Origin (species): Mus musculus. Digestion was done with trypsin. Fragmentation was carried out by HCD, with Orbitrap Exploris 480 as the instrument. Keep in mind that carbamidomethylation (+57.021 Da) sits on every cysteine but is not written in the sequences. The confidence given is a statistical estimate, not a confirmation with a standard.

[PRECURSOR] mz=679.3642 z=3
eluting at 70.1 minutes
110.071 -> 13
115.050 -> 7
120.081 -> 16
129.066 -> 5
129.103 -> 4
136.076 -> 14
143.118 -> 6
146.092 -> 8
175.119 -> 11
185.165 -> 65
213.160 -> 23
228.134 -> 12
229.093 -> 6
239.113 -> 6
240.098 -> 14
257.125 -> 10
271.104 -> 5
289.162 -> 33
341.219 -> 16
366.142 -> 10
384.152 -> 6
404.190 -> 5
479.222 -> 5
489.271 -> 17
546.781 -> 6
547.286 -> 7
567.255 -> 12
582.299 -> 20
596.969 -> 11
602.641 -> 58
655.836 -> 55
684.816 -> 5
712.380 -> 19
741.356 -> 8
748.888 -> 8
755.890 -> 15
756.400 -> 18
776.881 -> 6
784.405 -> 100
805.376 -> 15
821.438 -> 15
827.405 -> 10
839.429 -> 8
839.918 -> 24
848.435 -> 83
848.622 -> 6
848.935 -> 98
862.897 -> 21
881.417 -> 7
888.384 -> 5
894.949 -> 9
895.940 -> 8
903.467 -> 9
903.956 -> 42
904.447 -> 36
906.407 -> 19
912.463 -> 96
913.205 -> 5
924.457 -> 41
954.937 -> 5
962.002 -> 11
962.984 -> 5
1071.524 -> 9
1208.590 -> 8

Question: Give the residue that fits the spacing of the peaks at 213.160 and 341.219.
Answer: Observed difference: 128.059. Matching residue: glutamine (Q). Residue mass: 128.059.

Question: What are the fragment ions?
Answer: 175.119 -> y(1) +R | 821.438 -> y(7) | 489.271 -> y(8)(2+) +R | 546.781 -> y(9)(2+) +D | 582.299 -> y(10)(2+) +A | 655.836 -> y(11)(2+) +F | 712.380 -> y(12)(2+) +I | 755.890 -> y(13)(2+) +S | 784.405 -> y(14)(2+) +G | 848.435 -> y(15)(2+) +Q | 912.463 -> y(16)(2+) +Q | 962.002 -> y(17)(2+) +V | 213.160 -> b(2) +LV | 341.219 -> b(3) +Q | 839.429 -> y(15)-18(2+) | 839.918 -> y(15)-17(2+) | 903.467 -> y(16)-18(2+) | 903.956 -> y(16)-17(2+) | 848.935 -> b(16)-18(2+) | 185.165 -> a(2) | 228.134 -> int VQ | 257.125 -> int QQ | 120.081 -> F immonium | 547.286 -> y(9)(2+) iso1

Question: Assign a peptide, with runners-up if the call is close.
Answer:
  LVQQGSIFADRPPFASFR | 0.99

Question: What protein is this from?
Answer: Cytochrome P450 1B1 (Cyp1b1, Q64429), residues 107 to 124.

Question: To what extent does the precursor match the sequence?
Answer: The calculated m/z comes out at 679.3619, for an error of +3.3 ppm.